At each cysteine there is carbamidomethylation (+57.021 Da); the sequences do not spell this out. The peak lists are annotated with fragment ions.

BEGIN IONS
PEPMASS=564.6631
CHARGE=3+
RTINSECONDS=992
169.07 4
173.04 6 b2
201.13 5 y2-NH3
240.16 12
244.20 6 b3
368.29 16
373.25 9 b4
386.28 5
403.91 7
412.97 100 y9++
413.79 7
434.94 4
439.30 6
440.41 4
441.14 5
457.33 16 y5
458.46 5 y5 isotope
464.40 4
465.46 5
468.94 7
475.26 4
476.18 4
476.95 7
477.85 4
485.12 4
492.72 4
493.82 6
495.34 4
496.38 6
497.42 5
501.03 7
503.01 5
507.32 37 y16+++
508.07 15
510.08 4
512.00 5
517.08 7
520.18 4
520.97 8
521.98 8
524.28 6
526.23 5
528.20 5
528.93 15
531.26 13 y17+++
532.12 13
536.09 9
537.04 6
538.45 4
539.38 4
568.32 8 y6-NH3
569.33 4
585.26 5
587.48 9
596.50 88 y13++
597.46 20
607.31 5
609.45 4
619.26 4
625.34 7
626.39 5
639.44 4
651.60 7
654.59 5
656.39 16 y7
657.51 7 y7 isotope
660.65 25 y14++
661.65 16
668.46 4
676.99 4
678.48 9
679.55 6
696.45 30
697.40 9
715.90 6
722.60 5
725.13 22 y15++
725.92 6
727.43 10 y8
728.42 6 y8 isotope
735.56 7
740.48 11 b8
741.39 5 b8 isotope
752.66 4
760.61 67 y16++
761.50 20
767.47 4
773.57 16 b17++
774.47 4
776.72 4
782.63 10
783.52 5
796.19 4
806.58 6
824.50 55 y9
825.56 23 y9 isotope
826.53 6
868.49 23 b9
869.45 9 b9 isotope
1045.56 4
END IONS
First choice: TAAEKPAAKPAAKPAAAK
Est. probability: 99%
Modified residues: none
Monoisotopic mass: 1690.9730 Da
Error: -3.3 ppm
Share of listed intensity explained: 53%
Protein match: Polyhydroxyalkanoate granule-associated protein GA2 (PP_5007, Q88D21)
Residues: 187-204
Measured neutral mass: 1690.967 Da
Stretches of unproven order: P6-A8, A12-K13, P14-A17

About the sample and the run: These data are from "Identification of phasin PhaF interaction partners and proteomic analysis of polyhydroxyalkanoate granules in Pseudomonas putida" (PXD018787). The biological material was derived from Pseudomonas putida KT2440. Experimental condition: strain: KT2440; material: soluble cell lysate, Ni-Sepharose eluate; treatment: His6-PhaF bait pull-down; medium: M63 nitrogen-limited minimal medium with 15 mM sodium octanoate; time: 24 hours; extract: Ni-Sepharose affinity elution. Protein digestion was performed with trypsin. Acquired on LTQ Orbitrap Velos with CID. The fragment scans are low resolution (about ±0.5 m/z).